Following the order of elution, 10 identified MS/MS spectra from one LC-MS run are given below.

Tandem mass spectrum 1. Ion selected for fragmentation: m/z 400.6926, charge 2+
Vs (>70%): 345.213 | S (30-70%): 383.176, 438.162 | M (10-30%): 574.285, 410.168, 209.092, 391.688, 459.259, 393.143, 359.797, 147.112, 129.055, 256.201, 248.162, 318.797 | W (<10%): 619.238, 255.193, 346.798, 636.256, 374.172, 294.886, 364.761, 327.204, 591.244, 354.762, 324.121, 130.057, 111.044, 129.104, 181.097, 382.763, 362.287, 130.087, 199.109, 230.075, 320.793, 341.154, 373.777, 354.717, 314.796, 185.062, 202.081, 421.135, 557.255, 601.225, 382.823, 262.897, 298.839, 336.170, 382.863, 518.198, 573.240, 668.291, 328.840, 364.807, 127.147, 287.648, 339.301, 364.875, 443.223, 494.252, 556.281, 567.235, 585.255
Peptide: EPDNPTK - 0.99
Share of listed intensity explained: 48% | Precursor neutral mass: 799.371 Da | Residues whose order the peaks leave open: none
Fragment matches:
- 147.112: y1
- 248.162: y2
- 345.213: y3
- 459.259: y4
- 574.285: y5
- 287.648: y5(2+)
- 336.170: y6(2+)
- 129.104: y1-H2O
- 130.087: y1-NH3
- 327.204: y3-H2O
- 556.281: y5-H2O
- 557.255: y5-NH3
- 209.092: b2-H2O
- 324.121: b3-H2O
- 438.162: b4-H2O
- 636.256: b6-H2O
- 199.109: a2
- 391.688: precursor-H2O(2+)

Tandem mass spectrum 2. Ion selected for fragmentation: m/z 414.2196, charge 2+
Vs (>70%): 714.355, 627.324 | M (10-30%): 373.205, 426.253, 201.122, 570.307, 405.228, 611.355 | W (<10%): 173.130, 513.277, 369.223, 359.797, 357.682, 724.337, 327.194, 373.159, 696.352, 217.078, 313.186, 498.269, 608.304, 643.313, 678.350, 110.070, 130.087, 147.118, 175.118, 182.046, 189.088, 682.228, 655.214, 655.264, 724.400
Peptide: ISGGSGPPR - 0.99
Share of listed intensity explained: 74% | Precursor neutral mass: 826.425 Da | Residues whose order the peaks leave open: none
Fragment matches:
- 175.118: y1
- 369.223: y3
- 426.253: y4
- 513.277: y5
- 570.307: y6
- 627.324: y7
- 714.355: y8
- 357.682: y8(2+)
- 201.122: b2
- 696.352: y8-H2O
- 173.130: a2

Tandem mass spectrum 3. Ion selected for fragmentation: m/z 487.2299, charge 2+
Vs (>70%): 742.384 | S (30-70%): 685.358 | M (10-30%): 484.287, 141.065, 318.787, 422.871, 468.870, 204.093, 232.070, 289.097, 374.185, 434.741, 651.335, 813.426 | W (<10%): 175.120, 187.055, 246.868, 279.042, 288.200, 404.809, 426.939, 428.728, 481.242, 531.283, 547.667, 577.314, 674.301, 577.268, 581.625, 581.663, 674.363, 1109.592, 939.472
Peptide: C[Carbamidomethyl]AGPGENLR - 0.99
Share of listed intensity explained: 41% | From protein: Eukaryotic peptide chain release factor GTP-binding subunit ERF3B like (CEY00_Acc21825, A0A2R6P365) | Protein positions: 368-376 | Protein's organism: Actinidia chinensis | Precursor neutral mass: 972.445 Da | Residues whose order the peaks leave open: P4-G5, E6-N7
Fragment matches:
- 175.120: y1
- 288.200: y2
- 531.283: y4
- 685.358: y6
- 742.384: y7
- 813.426: y8
- 289.097: b3

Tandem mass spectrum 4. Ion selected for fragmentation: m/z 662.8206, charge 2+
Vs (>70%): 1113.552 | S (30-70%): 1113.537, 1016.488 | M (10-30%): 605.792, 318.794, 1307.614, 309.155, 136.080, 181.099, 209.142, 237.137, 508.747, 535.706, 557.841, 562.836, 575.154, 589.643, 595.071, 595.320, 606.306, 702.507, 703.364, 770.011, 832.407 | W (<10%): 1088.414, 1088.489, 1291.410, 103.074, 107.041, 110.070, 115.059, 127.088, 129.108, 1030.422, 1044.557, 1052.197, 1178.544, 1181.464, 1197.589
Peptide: NPPPSEADVEAAK - 0.99
Share of listed intensity explained: 34% | Precursor neutral mass: 1323.627 Da | Residues whose order the peaks leave open: P4-S5, A7-A12
Fragment matches:
- 703.364: y7
- 832.407: y8
- 1016.488: y10
- 508.747: y10(2+)
- 1113.537: y11
- 605.792: y12(2+)
- 309.155: b3
- 1178.544: b12

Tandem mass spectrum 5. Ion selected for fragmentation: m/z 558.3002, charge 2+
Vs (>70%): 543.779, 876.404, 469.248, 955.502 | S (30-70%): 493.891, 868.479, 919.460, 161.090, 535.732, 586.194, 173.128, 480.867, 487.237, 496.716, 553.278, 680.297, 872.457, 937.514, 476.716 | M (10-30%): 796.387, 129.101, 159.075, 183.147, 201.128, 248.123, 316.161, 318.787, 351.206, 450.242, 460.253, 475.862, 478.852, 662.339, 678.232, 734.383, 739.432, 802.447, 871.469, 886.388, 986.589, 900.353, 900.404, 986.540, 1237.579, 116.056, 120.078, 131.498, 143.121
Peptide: ETIKDAPISAA - 0.90
Share of listed intensity explained: 19% | From protein: Proteasome subunit beta (CEY00_Acc33337, A0A2R6P502) | Protein positions: 194-204 | Protein's organism: Actinidia chinensis | Precursor neutral mass: 1114.586 Da | Residues whose order the peaks leave open: T2-I8
Fragment matches:
- 161.090: y2
- 248.123: y3
- 986.540: y10
- 868.479: b8
- 955.502: b9
- 469.248: b9-H2O(2+)

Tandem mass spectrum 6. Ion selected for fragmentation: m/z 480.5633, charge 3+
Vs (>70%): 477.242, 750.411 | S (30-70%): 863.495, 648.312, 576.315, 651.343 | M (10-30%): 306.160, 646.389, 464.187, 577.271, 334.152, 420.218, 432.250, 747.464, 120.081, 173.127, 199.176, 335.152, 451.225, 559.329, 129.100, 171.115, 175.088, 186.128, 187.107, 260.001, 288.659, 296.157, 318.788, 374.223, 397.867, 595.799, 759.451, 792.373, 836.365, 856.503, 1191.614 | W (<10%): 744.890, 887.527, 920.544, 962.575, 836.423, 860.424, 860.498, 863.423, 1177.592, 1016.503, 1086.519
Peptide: YQQAIGMAIEC[Carbamidomethyl]R - 0.90
Share of listed intensity explained: 16% | Precursor neutral mass: 1438.668 Da | Residues whose order the peaks leave open: Y1-I5, G6-M7, C11-R12
Fragment matches:
- 335.152: y2
- 464.187: y3
- 577.271: y4
- 648.312: y5
- 836.365: y7
- 792.373: b7
- 863.423: b8

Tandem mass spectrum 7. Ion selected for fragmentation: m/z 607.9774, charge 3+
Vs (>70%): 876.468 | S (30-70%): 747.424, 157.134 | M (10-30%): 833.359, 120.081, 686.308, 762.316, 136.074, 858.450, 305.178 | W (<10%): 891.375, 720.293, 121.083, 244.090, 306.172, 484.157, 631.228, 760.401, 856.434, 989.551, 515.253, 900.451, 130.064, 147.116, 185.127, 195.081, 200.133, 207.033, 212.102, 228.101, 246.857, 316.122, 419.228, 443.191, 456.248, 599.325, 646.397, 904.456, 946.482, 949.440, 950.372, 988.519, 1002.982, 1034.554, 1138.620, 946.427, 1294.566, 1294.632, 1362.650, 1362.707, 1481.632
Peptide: AIEEGADFIETDILASK - 0.90
Share of listed intensity explained: 52% | Precursor neutral mass: 1820.910 Da | Residues whose order the peaks leave open: A1-I2, E3-D7, T11-L14, A15-K17
Fragment matches:
- 305.178: y3
- 747.424: y7
- 876.468: y8
- 989.551: y9
- 185.127: b2
- 686.308: b7
- 833.359: b8
- 858.450: y8-H2O
- 157.134: a2
- 244.090: GAD internal
- 120.081: imm(F)

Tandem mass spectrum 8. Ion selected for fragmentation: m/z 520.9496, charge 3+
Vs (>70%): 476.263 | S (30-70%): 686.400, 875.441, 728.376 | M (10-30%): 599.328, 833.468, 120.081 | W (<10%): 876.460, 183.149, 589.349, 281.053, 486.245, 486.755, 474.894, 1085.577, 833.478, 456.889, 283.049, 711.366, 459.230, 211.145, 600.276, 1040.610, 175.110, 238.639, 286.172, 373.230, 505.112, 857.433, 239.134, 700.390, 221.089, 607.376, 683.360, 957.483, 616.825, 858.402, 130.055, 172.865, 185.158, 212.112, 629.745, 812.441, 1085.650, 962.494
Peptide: KWGNIEFPLPFGR - 0.99
Share of listed intensity explained: 79% | Precursor neutral mass: 1559.827 Da | Residues whose order the peaks leave open: K1-N4, P10-R13
Fragment matches:
- 476.263: y4
- 238.639: y4(2+)
- 589.349: y5
- 686.400: y6
- 833.468: y7
- 962.494: y8
- 486.245: b4
- 599.328: b5
- 728.376: b6
- 875.441: b7
- 486.755: b8(2+)
- 1085.577: b9
- 459.230: y4-NH3
- 857.433: b7-H2O
- 858.402: b7-NH3
- 183.149: PL-CO internal
- 211.145: PL internal
- 120.081: imm(F)

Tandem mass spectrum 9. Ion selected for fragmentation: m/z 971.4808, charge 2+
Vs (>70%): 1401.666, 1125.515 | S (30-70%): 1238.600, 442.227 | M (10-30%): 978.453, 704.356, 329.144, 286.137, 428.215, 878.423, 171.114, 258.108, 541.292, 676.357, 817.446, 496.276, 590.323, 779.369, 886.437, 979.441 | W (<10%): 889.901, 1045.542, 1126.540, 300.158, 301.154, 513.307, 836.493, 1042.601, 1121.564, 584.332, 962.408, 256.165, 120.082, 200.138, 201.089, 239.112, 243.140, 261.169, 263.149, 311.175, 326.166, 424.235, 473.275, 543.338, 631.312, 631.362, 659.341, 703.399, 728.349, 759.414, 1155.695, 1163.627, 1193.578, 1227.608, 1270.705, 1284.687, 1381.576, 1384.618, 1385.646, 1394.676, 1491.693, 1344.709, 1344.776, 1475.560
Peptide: IGEAAVYIFC[Carbamidomethyl]DLENSIK - 0.99
Share of listed intensity explained: 54% | Precursor neutral mass: 1940.947 Da | Residues whose order the peaks leave open: I1-G2, C10-D11, E13-K17
Fragment matches:
- 590.323: y5
- 703.399: y6
- 978.453: y8
- 1125.515: y9
- 1238.600: y10
- 1401.666: y11
- 886.437: y15(2+)
- 171.114: b2
- 300.158: b3
- 442.227: b5
- 541.292: b6
- 704.356: b7
- 817.446: b8
- 1384.618: y11-NH3
- 258.108: GEA internal
- 329.144: GEAA internal
- 120.082: imm(F)

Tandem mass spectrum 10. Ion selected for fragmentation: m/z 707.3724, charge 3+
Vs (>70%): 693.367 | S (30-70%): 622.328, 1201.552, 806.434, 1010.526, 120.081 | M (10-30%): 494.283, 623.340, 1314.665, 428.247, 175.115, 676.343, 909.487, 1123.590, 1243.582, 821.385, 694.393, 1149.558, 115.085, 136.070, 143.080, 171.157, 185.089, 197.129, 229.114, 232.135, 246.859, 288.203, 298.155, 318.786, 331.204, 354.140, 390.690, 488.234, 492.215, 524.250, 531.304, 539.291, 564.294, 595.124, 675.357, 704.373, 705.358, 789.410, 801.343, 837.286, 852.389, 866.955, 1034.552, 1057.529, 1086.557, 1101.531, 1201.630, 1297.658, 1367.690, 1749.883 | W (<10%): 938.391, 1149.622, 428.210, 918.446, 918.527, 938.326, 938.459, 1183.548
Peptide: AALDPATIAFDDLIAQYVGR - 0.99
Share of listed intensity explained: 48% | From protein: Cyclase-associated protein (CEY00_Acc24900, A0A2R6PX78) | Protein positions: 36-55 | Protein's organism: Actinidia chinensis | Precursor neutral mass: 2119.095 Da | Residues whose order the peaks leave open: L3-D4, P5-A6, T7-I8, A9-D11, Q16-Y17
Fragment matches:
- 175.115: y1
- 232.135: y2
- 331.204: y3
- 622.328: y5
- 693.367: y6
- 1034.552: y9
- 1367.690: y12
- 1749.883: y16
- 143.080: b2
- 539.291: b6
- 1086.557: b11
- 1201.552: b12
- 1314.665: b13
- 676.343: y6-NH3
- 789.410: y7-NH3
- 675.357: y12-H2O(2+)
- 866.955: y16-NH3(2+)
- 806.434: b9-H2O
- 1183.548: b12-H2O
- 115.085: a2
- 120.081: imm(F)

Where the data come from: Sample species: Actinidia chinensis. Sample details: material: extracellular vesicles from pollen; treatment: germinated pollen; medium: germination medium (10% sucrose, boric acid, calcium nitrate). Digestion protease: trypsin. The mass spectrometer used for acquisition was TripleTOF 6600.